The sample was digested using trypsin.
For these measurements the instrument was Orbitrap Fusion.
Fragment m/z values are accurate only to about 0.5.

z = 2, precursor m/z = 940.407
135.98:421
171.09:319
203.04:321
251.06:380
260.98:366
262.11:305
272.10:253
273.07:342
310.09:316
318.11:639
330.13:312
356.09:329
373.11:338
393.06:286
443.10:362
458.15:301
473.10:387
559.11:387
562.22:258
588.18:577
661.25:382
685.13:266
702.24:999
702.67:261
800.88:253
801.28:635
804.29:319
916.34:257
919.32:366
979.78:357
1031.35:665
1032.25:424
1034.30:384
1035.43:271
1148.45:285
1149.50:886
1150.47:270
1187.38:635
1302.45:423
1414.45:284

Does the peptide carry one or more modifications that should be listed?
No, nothing to report.

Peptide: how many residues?
16 residues.

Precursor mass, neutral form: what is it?
1878.799 Da, calculated as (m/z − 1.00728) × 2.

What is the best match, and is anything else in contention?
IGFMEDGVDDVNDYYK (prob. 99%)

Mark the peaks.
702.24: y5
1031.35: y8
318.11: b3
801.28: y6
1187.38: y10
588.18: y4
1032.25: y8 13C
1302.45: y11
135.98: Imm-Y
473.10: y3
171.09: b2
310.09: y2
1414.45: y12-NH3
685.13: y5-NH3
916.34: y7

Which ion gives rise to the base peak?
m/z 702.24 is assigned as y5, that is, the last 5 residues (NDYYK), charge 1+.

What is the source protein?
Peptidase-like (Tery_1892, Q114C6), residues 770 to 785.